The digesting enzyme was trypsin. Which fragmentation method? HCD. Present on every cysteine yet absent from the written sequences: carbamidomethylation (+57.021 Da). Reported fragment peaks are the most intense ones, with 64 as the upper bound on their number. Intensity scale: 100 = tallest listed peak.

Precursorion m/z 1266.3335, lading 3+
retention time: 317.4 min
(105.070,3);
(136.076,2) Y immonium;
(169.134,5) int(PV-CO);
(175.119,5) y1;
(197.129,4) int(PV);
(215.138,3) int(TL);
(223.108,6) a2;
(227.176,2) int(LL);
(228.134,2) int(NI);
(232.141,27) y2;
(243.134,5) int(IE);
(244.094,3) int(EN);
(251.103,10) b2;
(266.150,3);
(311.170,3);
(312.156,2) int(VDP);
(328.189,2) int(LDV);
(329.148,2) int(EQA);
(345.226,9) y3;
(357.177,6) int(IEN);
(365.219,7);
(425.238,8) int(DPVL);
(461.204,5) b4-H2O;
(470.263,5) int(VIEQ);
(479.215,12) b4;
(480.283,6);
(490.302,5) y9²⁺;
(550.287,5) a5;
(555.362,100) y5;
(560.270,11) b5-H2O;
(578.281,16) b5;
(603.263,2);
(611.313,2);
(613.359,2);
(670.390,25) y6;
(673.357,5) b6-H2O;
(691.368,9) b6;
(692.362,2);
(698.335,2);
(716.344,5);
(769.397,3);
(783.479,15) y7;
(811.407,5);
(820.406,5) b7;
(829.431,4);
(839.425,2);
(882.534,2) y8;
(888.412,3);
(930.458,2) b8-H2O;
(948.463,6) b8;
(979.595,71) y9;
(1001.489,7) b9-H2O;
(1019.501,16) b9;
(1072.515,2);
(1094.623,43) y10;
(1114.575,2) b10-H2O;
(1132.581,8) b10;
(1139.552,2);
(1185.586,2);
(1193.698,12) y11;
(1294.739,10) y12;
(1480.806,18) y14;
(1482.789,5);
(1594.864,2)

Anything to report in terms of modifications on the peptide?
None to report.

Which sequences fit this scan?
SYLDVIEQAISEGDTLLIENIGETVDPVLDPLLGR, probability 99%

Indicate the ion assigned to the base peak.
You are looking at y5 at m/z 555.362, which corresponds to the last 5 residues (PLLGR), charge 1+.

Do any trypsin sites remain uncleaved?
There are none.